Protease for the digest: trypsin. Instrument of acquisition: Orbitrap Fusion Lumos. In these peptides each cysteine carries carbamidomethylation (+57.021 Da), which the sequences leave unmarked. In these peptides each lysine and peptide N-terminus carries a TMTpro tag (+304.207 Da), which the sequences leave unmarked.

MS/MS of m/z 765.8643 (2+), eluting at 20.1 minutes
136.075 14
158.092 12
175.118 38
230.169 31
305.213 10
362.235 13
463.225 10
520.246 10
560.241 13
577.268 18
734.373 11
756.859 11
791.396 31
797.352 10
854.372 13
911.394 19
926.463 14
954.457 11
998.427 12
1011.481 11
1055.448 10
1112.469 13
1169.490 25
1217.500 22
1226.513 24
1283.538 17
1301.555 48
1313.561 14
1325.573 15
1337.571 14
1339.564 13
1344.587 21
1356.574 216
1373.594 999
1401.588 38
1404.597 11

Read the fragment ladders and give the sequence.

Since the precursor at m/z 765.8643 has charge 2+, its neutral mass is 1529.714 Da.

y series read C-terminus first; origin at water plus a proton (19.018):
y1 175.118: +156.100 = R
y ion 463.225: +288.107 = a gap that could be C(+57.02) + Q
y ion 520.246: +57.021 = G
y ion 577.268: +57.022 = G
y ion 797.352: +220.084 = a gap that could be G + Y
y ion 854.372: +57.020 = G
y ion 911.394: +57.022 = G
y ion 998.427: +87.033 = S
y ion 1055.448: +57.021 = G
y ion 1112.469: +57.021 = G
y ion 1169.490: +57.021 = G
Whole peptide (MH+) minus the last y ion: 361.23 = G with the terminal +304.21

b ladder, starting at 1.007 for a proton, read from the N-terminus:
b1 362.235: +361.228 = G with the terminal +304.21
b ion 734.373: +372.138 = a gap, left open
b ion 791.396: +57.023 = G
b ion 954.457: +163.061 = Y
b ion 1011.481: +57.024 = G

These singly charged ions give only part of the sequence: GGGGSGGGYGG(288.107 Da)R.

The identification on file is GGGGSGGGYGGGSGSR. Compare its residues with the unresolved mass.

288.107 Da is GSGS, whose residues add up to 288.107.
The whole peptide comes to 1529.714 Da, against 1529.714 measured.

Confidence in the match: 0.99
Annotation: 136.075 is imm Y | 158.092 is y1-NH3 | 175.118 is y1 | 305.213 is cleaved tag | 362.235 is b1 | 463.225 is y5 | 520.246 is y6 | 560.241 is y7-NH3 | 577.268 is y7 | 734.373 is b7 | 756.859 is precursor-H2O²⁺ | 791.396 is b8 | 797.352 is y9 | 854.372 is y10 | 911.394 is y11 | 926.463 is a9 | 954.457 is b9 | 998.427 is y12 | 1011.481 is b10 | 1055.448 is y13 | 1112.469 is y14 | 1169.490 is y15